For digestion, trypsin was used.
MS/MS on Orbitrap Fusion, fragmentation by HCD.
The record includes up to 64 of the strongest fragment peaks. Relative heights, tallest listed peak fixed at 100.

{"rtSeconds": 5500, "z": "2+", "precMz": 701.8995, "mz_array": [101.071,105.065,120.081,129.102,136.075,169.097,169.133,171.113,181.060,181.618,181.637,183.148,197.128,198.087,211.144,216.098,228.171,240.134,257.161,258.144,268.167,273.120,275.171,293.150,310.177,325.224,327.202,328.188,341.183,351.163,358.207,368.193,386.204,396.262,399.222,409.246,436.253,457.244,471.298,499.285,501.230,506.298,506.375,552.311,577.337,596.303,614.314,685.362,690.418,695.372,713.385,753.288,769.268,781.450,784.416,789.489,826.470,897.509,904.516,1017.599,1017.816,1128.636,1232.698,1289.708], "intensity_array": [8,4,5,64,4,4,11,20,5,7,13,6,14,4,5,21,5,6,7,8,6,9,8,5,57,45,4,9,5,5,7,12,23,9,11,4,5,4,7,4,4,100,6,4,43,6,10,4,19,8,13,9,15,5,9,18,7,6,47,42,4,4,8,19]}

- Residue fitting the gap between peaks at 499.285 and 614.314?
  Taking the difference yields 115.029, in agreement with aspartate (D), residue mass 115.027.

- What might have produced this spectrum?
  LGSQLDVLAPVKY
Estimated probability: 99%

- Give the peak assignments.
  101.071,immonium Q
136.075,immonium Y
169.097,int. AP
169.133,int. PV-CO
171.113,b2
197.128,int. PV
198.087,int. SQ-H2O
216.098,int. SQ
228.171,int. VK
240.134,b3-H2O
258.144,b3
268.167,int. APV
273.120,int. GSQ
293.150,y2-NH3
310.177,y2
325.224,int. PVK
328.188,int. LDV
358.207,a4
368.193,b4-H2O
386.204,b4
396.262,int. APVK
399.222,int. DVLA
409.246,y3
499.285,b5
506.298,y4
577.337,y5
596.303,b6-H2O
614.314,b6
690.418,y6
695.372,b7-H2O
713.385,b7
789.489,y7
826.470,b8
897.509,b9
904.516,y8
1017.599,y9
1128.636,y10-NH3
1232.698,y11
1289.708,y12

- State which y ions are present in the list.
  y2, y3, y4, y5, y6, y7, y8, y9, y11 and y12.

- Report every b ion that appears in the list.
  b2, b3, b4, b5, b6, b7, b8 and b9.

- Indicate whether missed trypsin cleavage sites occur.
  1 skipped, after K12.

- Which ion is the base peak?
  What appears at m/z 506.298 is y4, namely the last 4 residues (PVKY), charge 1+.